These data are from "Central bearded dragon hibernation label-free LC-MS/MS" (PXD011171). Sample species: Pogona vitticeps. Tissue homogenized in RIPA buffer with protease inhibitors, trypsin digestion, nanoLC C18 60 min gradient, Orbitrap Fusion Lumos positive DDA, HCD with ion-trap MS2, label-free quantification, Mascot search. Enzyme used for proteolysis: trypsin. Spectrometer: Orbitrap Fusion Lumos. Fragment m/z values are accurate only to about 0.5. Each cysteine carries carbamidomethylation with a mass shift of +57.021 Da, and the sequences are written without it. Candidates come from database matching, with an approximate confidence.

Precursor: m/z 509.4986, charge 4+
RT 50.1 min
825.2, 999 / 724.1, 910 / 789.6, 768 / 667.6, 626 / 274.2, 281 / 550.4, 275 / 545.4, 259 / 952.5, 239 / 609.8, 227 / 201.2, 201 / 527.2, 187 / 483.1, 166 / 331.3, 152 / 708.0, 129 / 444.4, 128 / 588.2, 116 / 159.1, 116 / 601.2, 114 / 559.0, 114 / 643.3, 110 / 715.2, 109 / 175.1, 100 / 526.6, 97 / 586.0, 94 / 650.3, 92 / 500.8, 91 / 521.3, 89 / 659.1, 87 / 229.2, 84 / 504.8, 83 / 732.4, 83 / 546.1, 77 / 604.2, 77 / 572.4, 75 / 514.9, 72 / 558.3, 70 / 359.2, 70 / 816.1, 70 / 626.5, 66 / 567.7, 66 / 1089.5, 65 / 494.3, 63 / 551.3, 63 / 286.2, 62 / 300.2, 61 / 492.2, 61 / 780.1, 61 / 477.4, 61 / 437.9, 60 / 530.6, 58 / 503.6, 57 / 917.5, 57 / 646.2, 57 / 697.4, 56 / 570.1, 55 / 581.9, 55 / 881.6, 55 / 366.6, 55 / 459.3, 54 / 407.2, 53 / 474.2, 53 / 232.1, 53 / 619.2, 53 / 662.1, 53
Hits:
1) TGDIAMLDEHGYCKIVGR (prob. 0.99)
Modified residues: only the fixed ones; Theoretical neutral mass: 2033.9663 Da; From protein: Medium-chain acyl-CoA ligase ACSF2, mitochondrial (ACSF2, A0ABM5FMT7); Species: Pogona vitticeps; Residues the ladder does not order: T1-G2, G11-Y12
Annotated peaks:
| m/z | ion |
|---|---|
| 159.1 | b2 |
| 175.1 | y1 |
| 232.1 | y2 |
| 274.2 | b3 |
| 331.3 | y3 |
| 359.2 | a4 |
| 444.4 | y4 |
| 483.1 | y12(3+) |
| 545.4 | y9(2+) |
| 550.4 | y14(3+) |
| 572.4 | y5 |
| 588.2 | y15(3+) |
| 609.8 | y10(2+) |
| 643.3 | b12-H2O(2+) |
| 667.6 | y11(2+) |
| 724.1 | y12(2+) |
| 732.4 | y6 |
| 789.6 | y13(2+) |
| 825.2 | y14(2+) |
| 881.6 | y15(2+) |
| 952.5 | y8 |
| 1089.5 | y9 |